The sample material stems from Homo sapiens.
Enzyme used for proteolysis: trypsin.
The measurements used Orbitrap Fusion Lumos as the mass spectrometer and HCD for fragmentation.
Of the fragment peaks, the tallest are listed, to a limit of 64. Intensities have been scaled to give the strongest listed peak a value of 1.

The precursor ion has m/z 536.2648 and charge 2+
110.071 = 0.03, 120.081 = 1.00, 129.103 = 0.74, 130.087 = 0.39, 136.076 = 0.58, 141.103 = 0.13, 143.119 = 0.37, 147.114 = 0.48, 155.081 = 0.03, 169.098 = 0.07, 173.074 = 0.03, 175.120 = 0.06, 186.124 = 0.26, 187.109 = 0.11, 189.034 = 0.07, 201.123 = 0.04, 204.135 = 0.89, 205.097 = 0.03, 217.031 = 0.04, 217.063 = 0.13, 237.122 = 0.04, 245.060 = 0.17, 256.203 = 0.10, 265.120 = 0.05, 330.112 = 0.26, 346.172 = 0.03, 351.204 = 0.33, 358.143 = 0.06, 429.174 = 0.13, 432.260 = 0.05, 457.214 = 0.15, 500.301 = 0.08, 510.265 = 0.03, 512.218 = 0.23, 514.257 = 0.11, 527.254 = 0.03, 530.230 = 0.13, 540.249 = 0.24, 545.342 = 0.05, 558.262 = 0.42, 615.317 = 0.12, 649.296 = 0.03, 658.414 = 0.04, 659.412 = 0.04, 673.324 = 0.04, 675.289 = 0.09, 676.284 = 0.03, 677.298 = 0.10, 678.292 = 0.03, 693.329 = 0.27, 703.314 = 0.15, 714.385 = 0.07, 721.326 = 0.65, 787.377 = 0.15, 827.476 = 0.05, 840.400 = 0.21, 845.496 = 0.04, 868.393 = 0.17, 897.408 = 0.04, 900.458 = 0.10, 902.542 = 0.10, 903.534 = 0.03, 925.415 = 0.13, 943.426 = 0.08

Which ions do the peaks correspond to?
120.081: Imm-F
204.135: y2+
129.103: y1-H2O+
721.326: b6+
136.076: Imm-Y
147.114: y1+
558.262: b5+
130.087: y1-NH3+
351.204: y3+
693.329: a6+
186.124: y2-H2O+
540.249: b5-H2O+
840.400: a7+
868.393: b7+
245.060: b2+
703.314: b6-H2O+
457.214: b4+
925.415: b8+
217.063: a2+
615.317: y5+
187.109: y2-NH3+
714.385: y6+
358.143: b3+
827.476: y7+
265.120: int. TY
201.123: int. VT
237.122: int. TY-CO
205.097: int. FG

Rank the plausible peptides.
1. M[Oxidation]D[Dehydrated]LVTYFGK: 0.90